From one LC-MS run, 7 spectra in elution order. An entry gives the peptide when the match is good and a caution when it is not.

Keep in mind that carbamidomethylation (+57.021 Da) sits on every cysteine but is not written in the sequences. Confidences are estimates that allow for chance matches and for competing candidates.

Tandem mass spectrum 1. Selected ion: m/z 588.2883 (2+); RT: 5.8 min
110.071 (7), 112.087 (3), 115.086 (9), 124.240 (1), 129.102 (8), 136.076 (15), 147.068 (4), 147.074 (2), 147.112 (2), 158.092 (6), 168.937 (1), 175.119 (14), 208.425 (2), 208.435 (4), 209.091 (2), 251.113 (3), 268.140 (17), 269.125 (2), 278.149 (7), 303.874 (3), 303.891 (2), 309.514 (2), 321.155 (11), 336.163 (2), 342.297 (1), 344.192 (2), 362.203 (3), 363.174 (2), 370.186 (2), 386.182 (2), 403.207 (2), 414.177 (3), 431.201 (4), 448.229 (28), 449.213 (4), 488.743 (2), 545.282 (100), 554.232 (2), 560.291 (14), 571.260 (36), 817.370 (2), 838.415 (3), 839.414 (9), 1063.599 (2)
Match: no peptide assigned

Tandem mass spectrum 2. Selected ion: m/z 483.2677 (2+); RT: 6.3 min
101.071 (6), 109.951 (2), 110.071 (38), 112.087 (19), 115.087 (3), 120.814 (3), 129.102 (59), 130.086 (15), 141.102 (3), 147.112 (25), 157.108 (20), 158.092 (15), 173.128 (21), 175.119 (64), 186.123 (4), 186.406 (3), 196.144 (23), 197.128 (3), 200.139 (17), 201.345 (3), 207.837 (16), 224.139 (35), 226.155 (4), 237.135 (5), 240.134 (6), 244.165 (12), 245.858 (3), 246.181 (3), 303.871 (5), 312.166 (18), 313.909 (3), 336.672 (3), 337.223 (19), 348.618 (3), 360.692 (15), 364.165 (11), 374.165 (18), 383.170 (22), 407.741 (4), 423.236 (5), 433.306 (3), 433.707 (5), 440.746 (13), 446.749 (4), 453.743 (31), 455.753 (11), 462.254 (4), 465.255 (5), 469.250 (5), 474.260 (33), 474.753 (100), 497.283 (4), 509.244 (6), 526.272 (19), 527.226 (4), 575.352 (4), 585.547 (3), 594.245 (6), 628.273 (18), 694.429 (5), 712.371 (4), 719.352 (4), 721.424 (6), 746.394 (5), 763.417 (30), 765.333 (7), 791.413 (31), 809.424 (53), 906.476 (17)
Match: RPSQGPPAR (0.95)
PTMs: none
Chemical formula: C40H68N16O12
Error: +0.6 ppm
Order taken from the database: S3-Q4
Fragment ions: Q immonium at 101.071; R-NH3 immonium at 112.087; y1-H2O at 157.108; y1-NH3 at 158.092; y1 at 175.119; b2-NH3 at 237.135; b6(2+) at 312.166; b7(2+) at 360.692; y4-NH3 at 423.236; b4 at 469.250; p-H2O(2+) at 474.260; p-NH3(2+) at 474.753; y5 at 497.283; b5-NH3 at 509.244; b5 at 526.272; y7 at 712.371; a8 at 763.417; b8 at 791.413; y8 at 809.424

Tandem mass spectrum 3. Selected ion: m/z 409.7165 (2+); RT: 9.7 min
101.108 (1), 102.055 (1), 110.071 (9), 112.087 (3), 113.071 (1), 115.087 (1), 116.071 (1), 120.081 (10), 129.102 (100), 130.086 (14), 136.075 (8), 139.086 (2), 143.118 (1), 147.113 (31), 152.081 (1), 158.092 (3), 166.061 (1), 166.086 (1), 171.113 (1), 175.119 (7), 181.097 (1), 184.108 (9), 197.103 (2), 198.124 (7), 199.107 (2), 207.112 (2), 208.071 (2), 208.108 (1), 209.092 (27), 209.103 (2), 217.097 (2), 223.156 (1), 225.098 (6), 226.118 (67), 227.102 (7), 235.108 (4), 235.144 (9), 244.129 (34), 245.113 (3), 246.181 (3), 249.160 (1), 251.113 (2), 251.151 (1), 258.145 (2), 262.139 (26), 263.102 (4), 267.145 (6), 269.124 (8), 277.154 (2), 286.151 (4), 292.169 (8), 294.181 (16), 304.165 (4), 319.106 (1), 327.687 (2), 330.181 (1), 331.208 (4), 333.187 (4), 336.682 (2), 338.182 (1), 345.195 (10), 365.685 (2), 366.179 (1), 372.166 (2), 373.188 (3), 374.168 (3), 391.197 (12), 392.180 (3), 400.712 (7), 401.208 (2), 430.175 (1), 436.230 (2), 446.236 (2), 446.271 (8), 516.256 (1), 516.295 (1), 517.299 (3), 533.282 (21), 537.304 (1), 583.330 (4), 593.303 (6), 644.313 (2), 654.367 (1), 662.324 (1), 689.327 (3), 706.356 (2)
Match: ERPGFGR (0.90)
PTMs: none
Chemical formula: C35H55N13O10
Error: -1.3 ppm
Order taken from the database: G4-G6
Fragment ions: a1 at 102.055; R-NH3 immonium at 112.087; F immonium at 120.081; y1-NH3 at 158.092; y1 at 175.119; y5(2+) at 267.145; b2-NH3 at 269.124; b2 at 286.151; y6-NH3(2+) at 336.682; y6(2+) at 345.195; b3-NH3 at 366.179; p-H2O(2+) at 400.712; y4 at 436.230; y5-NH3 at 516.256; y5 at 533.282; b6 at 644.313

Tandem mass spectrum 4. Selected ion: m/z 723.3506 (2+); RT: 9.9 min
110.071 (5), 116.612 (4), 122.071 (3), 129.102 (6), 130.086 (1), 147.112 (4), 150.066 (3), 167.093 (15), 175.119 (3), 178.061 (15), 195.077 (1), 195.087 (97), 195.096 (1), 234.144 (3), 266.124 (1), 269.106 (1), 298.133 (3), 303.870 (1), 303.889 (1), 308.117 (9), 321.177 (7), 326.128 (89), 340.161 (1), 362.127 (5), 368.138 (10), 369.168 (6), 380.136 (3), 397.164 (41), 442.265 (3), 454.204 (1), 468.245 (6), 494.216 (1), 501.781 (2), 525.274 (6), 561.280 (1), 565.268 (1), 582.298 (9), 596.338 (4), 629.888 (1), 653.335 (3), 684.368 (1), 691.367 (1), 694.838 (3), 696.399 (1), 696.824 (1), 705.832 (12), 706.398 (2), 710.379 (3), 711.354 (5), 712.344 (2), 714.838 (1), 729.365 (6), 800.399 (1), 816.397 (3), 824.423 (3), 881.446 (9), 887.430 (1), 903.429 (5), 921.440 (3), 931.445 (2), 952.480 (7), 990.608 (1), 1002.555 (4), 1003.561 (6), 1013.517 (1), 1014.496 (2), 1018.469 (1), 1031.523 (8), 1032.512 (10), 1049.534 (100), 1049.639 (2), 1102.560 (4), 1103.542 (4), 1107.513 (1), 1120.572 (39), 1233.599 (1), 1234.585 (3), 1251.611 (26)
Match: GHMAPAGNNKFSSK (0.99)
PTMs: none
Chemical formula: C61H96N20O19S
Error: -1.0 ppm
Order taken from the database: none
Fragment ions: H immonium at 110.071; y1-H2O at 129.102; y1-NH3 at 130.086; y1 at 147.112; a2 at 167.093; b2 at 195.087; y2 at 234.144; HM internal at 269.106; a3 at 298.133; b3-H2O at 308.117; y3 at 321.177; b3 at 326.128; PAGN internal at 340.161; a4 at 369.168; b4 at 397.164; PAGNN internal at 454.204; y4 at 468.245; b5 at 494.216; y10(2+) at 525.274; PAGNNK internal at 582.298; y5 at 596.338; y13(2+) at 694.838; y6 at 710.379; p-NH3(2+) at 714.838; y7 at 824.423; y8 at 881.446; y9 at 952.480; y10-H2O at 1031.523; y10-NH3 at 1032.512; y10 at 1049.534; y11-H2O at 1102.560; y11-NH3 at 1103.542; b11-H2O at 1107.513; y11 at 1120.572; y12-H2O at 1233.599; y12-NH3 at 1234.585; y12 at 1251.611

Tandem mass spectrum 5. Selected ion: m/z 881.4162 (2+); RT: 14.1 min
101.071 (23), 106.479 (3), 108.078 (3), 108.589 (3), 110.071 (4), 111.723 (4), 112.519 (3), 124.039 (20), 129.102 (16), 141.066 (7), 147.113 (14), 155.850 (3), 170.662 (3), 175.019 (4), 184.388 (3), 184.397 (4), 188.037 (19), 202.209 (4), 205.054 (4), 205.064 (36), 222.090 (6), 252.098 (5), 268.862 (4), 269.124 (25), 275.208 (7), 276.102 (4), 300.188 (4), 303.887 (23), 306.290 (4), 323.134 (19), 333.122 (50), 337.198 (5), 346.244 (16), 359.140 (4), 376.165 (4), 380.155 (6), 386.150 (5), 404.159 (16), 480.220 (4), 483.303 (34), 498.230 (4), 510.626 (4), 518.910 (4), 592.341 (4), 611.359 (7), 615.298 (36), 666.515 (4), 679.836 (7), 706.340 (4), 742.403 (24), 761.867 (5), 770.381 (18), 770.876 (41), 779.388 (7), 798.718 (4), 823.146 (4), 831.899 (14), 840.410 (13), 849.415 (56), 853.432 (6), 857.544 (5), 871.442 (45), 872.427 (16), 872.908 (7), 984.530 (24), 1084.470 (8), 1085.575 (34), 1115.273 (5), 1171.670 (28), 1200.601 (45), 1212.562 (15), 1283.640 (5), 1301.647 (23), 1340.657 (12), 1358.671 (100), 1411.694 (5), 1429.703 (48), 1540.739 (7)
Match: GM(+15.99)QAGTDTLEMQHAKK (0.99)
PTMs: oxidation on M2
Chemical formula: C71H120N22O26S2
Error: -0.4 ppm
Order taken from the database: G1-M2
Fragment ions: Q immonium at 101.071; H immonium at 110.071; y1-H2O at 129.102; b2-CH4SO at 141.066; y1 at 147.113; b2 at 205.064; b3-CH4SO at 269.124; y2 at 275.208; M(+15.99)Q internal at 276.102; b3 at 333.122; HAK internal at 337.198; y3 at 346.244; a4 at 376.165; b4-H2O at 386.150; b4 at 404.159; y4 at 483.303; b6-CH4SO at 498.230; y5 at 611.359; y12(2+) at 679.836; y6 at 742.403; y14-H2O(2+) at 770.381; y14-NH3(2+) at 770.876; y14(2+) at 779.388; p-CH4SO(2+) at 849.415; y7-H2O at 853.432; y7 at 871.442; p-NH3(2+) at 872.908; y8 at 984.530; y9 at 1085.575; y10 at 1200.601; y11-H2O at 1283.640; y11 at 1301.647; y12-H2O at 1340.657; y12 at 1358.671; y13-H2O at 1411.694; y13 at 1429.703; y14-NH3 at 1540.739

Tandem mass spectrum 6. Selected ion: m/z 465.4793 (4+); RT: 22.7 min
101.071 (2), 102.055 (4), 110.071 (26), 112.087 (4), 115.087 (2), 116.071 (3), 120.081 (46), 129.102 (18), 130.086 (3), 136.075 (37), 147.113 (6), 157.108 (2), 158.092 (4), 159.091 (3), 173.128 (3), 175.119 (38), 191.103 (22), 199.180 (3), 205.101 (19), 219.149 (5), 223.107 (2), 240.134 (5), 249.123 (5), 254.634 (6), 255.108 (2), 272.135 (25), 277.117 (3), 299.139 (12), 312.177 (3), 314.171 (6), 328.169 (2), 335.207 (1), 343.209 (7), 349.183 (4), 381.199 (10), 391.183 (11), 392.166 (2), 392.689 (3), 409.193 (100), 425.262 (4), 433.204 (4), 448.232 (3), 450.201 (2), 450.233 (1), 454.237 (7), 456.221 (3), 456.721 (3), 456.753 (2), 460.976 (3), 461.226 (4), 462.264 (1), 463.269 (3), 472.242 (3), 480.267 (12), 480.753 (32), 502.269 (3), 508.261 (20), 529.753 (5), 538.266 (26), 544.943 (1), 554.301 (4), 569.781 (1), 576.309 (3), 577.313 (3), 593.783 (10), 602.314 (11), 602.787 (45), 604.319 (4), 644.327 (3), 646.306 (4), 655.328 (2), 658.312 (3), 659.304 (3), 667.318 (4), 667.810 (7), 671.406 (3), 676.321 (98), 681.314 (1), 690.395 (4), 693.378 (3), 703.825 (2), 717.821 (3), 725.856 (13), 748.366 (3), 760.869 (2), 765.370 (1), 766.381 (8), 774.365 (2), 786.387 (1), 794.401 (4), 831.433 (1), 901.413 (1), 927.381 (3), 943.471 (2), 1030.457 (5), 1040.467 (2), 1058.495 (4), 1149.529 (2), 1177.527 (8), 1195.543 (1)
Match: RDHVFEDSYRELHR (0.99)
PTMs: none
Chemical formula: C80H119N27O25
Error: +0.6 ppm
Order taken from the database: R1-D2, S8-R10
Fragment ions: E immonium at 102.055; H immonium at 110.071; R-NH3 immonium at 112.087; F immonium at 120.081; Y immonium at 136.075; y1-H2O at 157.108; y1-NH3 at 158.092; y1 at 175.119; b3(2+) at 205.101; FE-CO internal at 249.123; b4(2+) at 254.634; b2-NH3 at 255.108; b2 at 272.135; FE internal at 277.117; y2 at 312.177; b5(2+) at 328.169; a3 at 381.199; b3-H2O at 391.183; b3-NH3 at 392.166; b6(2+) at 392.689; b3 at 409.193; y3 at 425.262; b7(2+) at 450.201; p-H2O(4+) at 460.976; p-NH3(4+) at 461.226; y7-NH3(2+) at 472.242; a4 at 480.267; y7(2+) at 480.753; b4 at 508.261; y8-NH3(2+) at 529.753; y8(2+) at 538.266; y4 at 554.301; y9-H2O(2+) at 593.783; y9(2+) at 602.787; b5 at 655.328; y10-H2O(2+) at 667.318; y10-NH3(2+) at 667.810; y10(2+) at 676.321; y5-NH3 at 693.378; b11(2+) at 717.821; y11(2+) at 725.856; b12(2+) at 774.365; y7-NH3 at 943.471; y8-NH3 at 1058.495

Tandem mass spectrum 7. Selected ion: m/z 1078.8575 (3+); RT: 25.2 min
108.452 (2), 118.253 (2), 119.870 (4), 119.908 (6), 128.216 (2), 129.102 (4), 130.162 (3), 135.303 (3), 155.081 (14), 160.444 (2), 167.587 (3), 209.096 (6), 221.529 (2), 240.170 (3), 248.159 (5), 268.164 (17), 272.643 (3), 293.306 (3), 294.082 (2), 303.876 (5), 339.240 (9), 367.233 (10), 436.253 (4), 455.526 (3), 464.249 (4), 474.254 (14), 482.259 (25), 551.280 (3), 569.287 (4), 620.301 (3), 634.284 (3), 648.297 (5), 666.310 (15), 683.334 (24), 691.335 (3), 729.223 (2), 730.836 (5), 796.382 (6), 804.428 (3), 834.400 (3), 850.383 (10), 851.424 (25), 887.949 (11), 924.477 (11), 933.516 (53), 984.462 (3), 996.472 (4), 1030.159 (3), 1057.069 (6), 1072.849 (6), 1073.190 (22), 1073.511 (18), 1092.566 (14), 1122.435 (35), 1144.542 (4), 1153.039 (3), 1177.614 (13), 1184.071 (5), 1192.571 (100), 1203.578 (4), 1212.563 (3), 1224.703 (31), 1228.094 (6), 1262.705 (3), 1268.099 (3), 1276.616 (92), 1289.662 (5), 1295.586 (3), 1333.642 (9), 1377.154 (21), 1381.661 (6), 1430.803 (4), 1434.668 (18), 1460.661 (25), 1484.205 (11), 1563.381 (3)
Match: PGLVDSNPAPPESQEKKPLKPCCACPETK (0.90)
PTMs: only the fixed ones
Chemical formula: C137H224N38O46S3
Error: -0.4 ppm
Order taken from the database: P1-G2, P10-K17, P18-K20, P21-A24, P26-E27, T28-K29
Fragment ions: y1-H2O at 129.102; b2 at 155.081; a3 at 240.170; y2 at 248.159; b3 at 268.164; a4 at 339.240; b4 at 367.233; b5-H2O at 464.249; y4 at 474.254; b5 at 482.259; b6-H2O at 551.280; b6 at 569.287; y5 at 634.284; b7-NH3 at 666.310; b7 at 683.334; y12(2+) at 730.836; b9-NH3 at 834.400; b9 at 851.424; b17(2+) at 887.949; b20(2+) at 1057.069; p-H2O(3+) at 1072.849; y9 at 1122.435; y20(2+) at 1192.571; y21(2+) at 1228.094; y22-NH3(2+) at 1268.099; y22(2+) at 1276.616; y23(2+) at 1333.642; y24(2+) at 1377.154; y25(2+) at 1434.668; y12 at 1460.661; y26(2+) at 1484.205

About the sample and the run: Species sampled: Homo sapiens. Conditions of this sample: material: right atrium biopsy; clinical group: mitral valve regurgitation; fraction: 4. The protease here was trypsin. Fragmentation was carried out by HCD, with Q Exactive as the instrument.